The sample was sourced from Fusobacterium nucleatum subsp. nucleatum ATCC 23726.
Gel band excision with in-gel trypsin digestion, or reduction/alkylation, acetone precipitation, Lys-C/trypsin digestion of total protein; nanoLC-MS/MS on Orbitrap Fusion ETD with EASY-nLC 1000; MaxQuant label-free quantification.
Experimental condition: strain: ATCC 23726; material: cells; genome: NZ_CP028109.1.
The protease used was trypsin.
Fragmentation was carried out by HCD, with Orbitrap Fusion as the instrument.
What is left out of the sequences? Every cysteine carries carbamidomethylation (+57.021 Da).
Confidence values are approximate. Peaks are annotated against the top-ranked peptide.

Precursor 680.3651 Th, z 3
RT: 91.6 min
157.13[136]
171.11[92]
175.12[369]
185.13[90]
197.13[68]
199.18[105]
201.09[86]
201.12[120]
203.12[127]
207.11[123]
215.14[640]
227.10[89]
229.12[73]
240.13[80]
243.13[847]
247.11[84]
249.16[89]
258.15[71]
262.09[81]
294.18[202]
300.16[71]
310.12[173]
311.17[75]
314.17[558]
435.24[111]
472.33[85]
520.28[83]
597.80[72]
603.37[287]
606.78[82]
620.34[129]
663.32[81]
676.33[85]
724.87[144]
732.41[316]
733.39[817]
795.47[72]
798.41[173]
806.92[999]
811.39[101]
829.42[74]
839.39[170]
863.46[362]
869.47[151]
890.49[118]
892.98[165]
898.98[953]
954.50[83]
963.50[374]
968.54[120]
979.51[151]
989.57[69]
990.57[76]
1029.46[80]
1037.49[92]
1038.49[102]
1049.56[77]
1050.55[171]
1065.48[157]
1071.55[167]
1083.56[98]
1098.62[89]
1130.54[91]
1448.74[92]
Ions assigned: {"y1 +R": 175.12, "y4 +ALI": 472.33, "y5 +M": 603.37, "y6 +E": 732.41, "y7 +H": 869.47, "y7++": 435.24, "y8 +V": 968.54, "y9 +D": 1083.56, "y10++ +R": 620.34, "y12++ +PE": 733.39, "y13++ +F": 806.92, "y14++ +I": 863.46, "y15++ +A": 898.98, "y16++ +E": 963.50, "b2 +LE": 243.13, "b3 +A": 314.17, "b9": 1071.55, "y12-NH3": 1448.74, "y12-NH3++": 724.87, "y13-NH3++": 798.41, "y16-H2O++": 954.50, "b14-NH3++": 811.39, "a2": 215.14, "int(AI-CO)": 157.13, "int(AI)": 185.13, "int(EA)": 201.09, "int(PE)": 227.10}
Peptide candidates:
- LEAIFPERDVHEMALIR (99%)
PTMs: none
Elemental formula: C91H147N25O26S
Theoretical neutral mass: 2038.0670 Da
Error: +3.2 ppm
Explained intensity: 69%
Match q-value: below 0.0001
Source protein: Peptidase C26 (HMPREF0397_0372, D5RAY7)
Position in protein: 87-103
Species: Fusobacterium nucleatum